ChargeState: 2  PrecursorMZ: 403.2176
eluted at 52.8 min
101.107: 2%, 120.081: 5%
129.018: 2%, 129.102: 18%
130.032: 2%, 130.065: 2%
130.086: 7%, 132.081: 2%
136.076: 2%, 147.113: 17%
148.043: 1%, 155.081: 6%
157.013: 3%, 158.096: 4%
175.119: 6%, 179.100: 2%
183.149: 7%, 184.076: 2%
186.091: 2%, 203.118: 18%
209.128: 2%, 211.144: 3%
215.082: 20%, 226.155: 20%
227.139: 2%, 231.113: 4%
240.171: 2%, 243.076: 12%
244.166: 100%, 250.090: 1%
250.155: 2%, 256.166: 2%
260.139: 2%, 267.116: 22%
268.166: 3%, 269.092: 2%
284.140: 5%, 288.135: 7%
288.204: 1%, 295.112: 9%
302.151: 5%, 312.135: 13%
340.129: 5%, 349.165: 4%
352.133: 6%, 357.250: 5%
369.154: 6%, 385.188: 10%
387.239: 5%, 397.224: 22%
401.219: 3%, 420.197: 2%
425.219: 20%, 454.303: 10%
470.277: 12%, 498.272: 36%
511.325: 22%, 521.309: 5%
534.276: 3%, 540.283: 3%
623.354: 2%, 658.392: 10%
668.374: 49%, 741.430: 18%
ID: M[Oxidation]FGPLPK, confident, 99%
Calculated mass: 804.4204 Da
Mass error: +0.3 ppm
Matched intensity: 53%
Bond coverage: 6 of 6
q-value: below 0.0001
Precursor neutral mass: 804.421 Da
Ion assignments: 147.113 is y1; 244.166 is y2; 357.250 is y3; 454.303 is y4; 511.325 is y5; 256.166 is y5++; 658.392 is y6; 295.112 is b2; 352.133 is b3; 129.102 is y1-H2O; 130.086 is y1-NH3; 226.155 is y2-H2O; 227.139 is y2-NH3; 231.113 is b2-CH4SO; 288.135 is b3-CH4SO; 385.188 is b4-CH4SO; 498.272 is b5-CH4SO; 267.116 is a2; 268.166 is int. GPL; 302.151 is int. FGP; 101.107 is imm. K; 120.081 is imm. F

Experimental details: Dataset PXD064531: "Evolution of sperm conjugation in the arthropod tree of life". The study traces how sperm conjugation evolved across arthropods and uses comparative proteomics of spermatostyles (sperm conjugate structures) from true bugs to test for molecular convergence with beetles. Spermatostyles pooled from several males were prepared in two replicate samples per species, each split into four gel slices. Recorded for this sample: organism: Cuerna striata; material: spermatostyles (pooled from several males); extract: SDS-PAGE gel slice, in-gel tryptic digest; fraction: gel slice 2. Proteolysis was carried out with trypsin. Data were collected on Orbitrap Fusion Lumos.